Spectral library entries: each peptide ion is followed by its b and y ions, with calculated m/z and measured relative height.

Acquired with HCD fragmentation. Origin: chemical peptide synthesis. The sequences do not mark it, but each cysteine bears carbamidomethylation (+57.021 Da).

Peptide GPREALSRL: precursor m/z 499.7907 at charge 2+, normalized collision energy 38
688.399, 999 = y6
434.243, 777 = b8^2
624.346, 777 = b6
559.356, 666 = y5
711.378, 555 = b7
511.262, 444 = b5
132.102, 333 = y1
375.235, 333 = y3
488.319, 333 = y4
155.081, 222 = b2
311.183, 222 = b3
440.225, 222 = b4
471.280, 111 = y8^2

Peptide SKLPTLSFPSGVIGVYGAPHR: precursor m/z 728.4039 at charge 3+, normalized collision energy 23
700.353, 999 = y6
927.997, 939 = y18^2
856.442, 908 = y8
537.289, 757 = y5
728.888, 454 = y14^2
216.134, 363 = b2
329.218, 363 = b3
409.231, 333 = y3
1214.678, 333 = b12
485.267, 272 = y9^2
607.843, 272 = b12^2
692.895, 272 = b14^2
742.430, 272 = b15^2
428.725, 242 = y8^2
655.354, 242 = y13^2
969.526, 242 = y9
350.680, 212 = y6^2
799.421, 212 = y7
664.385, 182 = b13^2
984.539, 182 = y19^2
480.268, 151 = y4
874.503, 121 = b8
400.214, 91 = y7^2
640.403, 91 = b6
772.404, 91 = y15^2
823.961, 91 = b16^2
1115.609, 91 = b11
1309.701, 91 = y13
1327.762, 91 = b13
175.119, 61 = y1
727.435, 61 = b7
852.472, 61 = b17^2
879.470, 61 = y17^2
1384.783, 61 = b14
1483.852, 61 = b15
828.946, 30 = y16^2
887.991, 30 = b18^2

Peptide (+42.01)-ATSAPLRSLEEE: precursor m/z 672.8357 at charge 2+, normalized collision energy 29
972.500, 999 = y8
1068.568, 170 = b10
486.753, 160 = y8^2
148.060, 130 = y1
1043.537, 90 = y9
277.103, 80 = y2
939.526, 80 = b9
302.135, 70 = b3
215.103, 60 = b2
373.172, 50 = b4
1130.569, 50 = y10
1197.611, 50 = b11
762.363, 40 = y6
406.146, 30 = y3
739.410, 30 = b7
826.442, 30 = b8
875.447, 30 = y7
522.272, 20 = y9^2
616.312, 20 = y11^2

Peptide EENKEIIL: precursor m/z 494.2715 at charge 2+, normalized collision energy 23
743.357, 999 = b6
132.102, 838 = y1
856.441, 535 = b7
245.186, 373 = y2
428.724, 131 = b7^2
729.451, 131 = y6
372.182, 101 = b6^2
630.273, 91 = b5
259.092, 71 = b2
501.230, 20 = b4

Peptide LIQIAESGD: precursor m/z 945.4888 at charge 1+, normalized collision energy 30
355.234, 999 = b3
468.318, 170 = b4
227.175, 150 = b2
539.355, 120 = b5
278.098, 60 = y3
591.262, 60 = y6
668.398, 60 = b6
407.141, 40 = y4
478.178, 40 = y5
719.321, 30 = y7
191.066, 20 = y2
755.430, 20 = b7

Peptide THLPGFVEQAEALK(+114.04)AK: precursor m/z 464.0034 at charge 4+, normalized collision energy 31
653.341, 999 = b6
352.198, 809 = b3
460.288, 769 = y3
644.409, 589 = y5
506.272, 569 = b5
573.372, 430 = y4
239.114, 330 = b2
844.489, 330 = y7
218.150, 310 = y2
752.409, 270 = b7
147.113, 260 = y1
773.452, 260 = y6
376.708, 90 = b7^2
441.229, 90 = b8^2
540.777, 70 = b10^2
881.452, 70 = b8
505.259, 60 = b9^2
551.299, 60 = y9^2
422.748, 50 = y7^2
972.547, 50 = y8
600.833, 40 = y10^2
287.190, 30 = y4^2

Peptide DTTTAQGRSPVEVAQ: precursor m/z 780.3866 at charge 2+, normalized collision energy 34
147.076, 999 = y1
218.114, 969 = y2
1243.591, 729 = b12
942.500, 260 = y9
1070.559, 210 = y10
1114.549, 190 = b11
831.396, 170 = b8
918.428, 170 = b9
1141.596, 160 = y11
1342.660, 160 = b13
217.082, 140 = b2
1413.697, 120 = b14
622.299, 110 = b12^2
1242.644, 80 = y12
317.182, 70 = y3
490.214, 70 = b5
1343.691, 70 = y13
508.244, 60 = b10^2
557.778, 60 = b11^2
419.177, 30 = b4
446.225, 30 = y4
459.717, 30 = b9^2
618.273, 30 = b6
885.479, 30 = y8
318.130, 20 = b3
642.346, 20 = y6
671.833, 20 = b13^2
675.294, 10 = b7

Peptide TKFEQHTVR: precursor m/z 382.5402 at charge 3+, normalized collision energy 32
375.235, 999 = y3
512.294, 819 = y4
458.735, 689 = y7^2
640.353, 609 = y5
175.119, 509 = y1
769.395, 370 = y6
274.187, 270 = y2
256.651, 250 = y4^2
916.464, 140 = y7
230.150, 130 = b2
385.201, 130 = y6^2
320.680, 80 = y5^2
522.783, 80 = y8^2
506.261, 20 = b4